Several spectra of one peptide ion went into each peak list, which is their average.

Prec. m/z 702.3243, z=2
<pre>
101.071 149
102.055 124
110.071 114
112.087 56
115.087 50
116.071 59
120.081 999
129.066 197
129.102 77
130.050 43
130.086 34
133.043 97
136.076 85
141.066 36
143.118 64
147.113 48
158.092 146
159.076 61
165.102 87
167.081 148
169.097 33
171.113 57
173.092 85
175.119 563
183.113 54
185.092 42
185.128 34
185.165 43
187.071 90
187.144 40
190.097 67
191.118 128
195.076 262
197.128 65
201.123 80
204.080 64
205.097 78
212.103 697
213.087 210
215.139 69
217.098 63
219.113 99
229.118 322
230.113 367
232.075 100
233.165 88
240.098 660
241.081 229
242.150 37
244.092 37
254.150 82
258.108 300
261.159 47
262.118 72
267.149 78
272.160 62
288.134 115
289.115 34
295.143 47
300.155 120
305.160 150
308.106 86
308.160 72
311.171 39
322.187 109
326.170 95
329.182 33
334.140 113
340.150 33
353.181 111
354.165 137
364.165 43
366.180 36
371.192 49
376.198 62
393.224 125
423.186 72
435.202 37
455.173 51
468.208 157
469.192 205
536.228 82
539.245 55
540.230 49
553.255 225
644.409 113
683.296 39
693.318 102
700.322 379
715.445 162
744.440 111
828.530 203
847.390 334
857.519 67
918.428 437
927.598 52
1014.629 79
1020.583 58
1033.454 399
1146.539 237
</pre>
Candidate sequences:
1. QEIDAFFC(+57.02)AFR (0.99)
Theoretical neutral mass: 1402.6340 Da; Intensity explained: 64%; Backbone bonds with an ion: 9 of 10; Stretches of unproven order: Q1-E2
Assignments: a1+ (101.071), imm(E) (102.055), imm(R-NH3) (112.087), imm(F) (120.081), imm(C(cam)) (133.043), y1-NH3+ (158.092), int. DA-CO (159.076), y1+ (175.119), int. DA (187.071), int. AF-CO (191.118), int. ID-CO (201.123), int. C(+57.02)A-CO (204.080), int. AF (219.113), int. ID (229.118), a2+ (230.113), int. C(+57.02)A (232.075), b2-H2O+ (240.098), b2-NH3+ (241.081), b2+ (258.108), int. FF-CO (267.149), int. FF (295.143), int. IDA (300.155), y2-NH3+ (305.160), int. FC(+57.02) (308.106), y2+ (322.187), int. DAF (334.140), b3-H2O+ (353.181), b3-NH3+ (354.165), int. AFF (366.180), b3+ (371.192), y3-NH3+ (376.198), y3+ (393.224), int. FFC(+57.02) (455.173), b4-H2O+ (468.208), b4-NH3+ (469.192), y4-NH3+ (536.228), b5-H2O+ (539.245), b5-NH3+ (540.230), y4+ (553.255), y5-NH3+ (683.296), parent-H2O++ (693.318), y5+ (700.322), y6+ (847.390), y7+ (918.428), y8+ (1033.454), y9+ (1146.539)

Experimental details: Sample organism: Escherichia coli. Fragmented by HCD.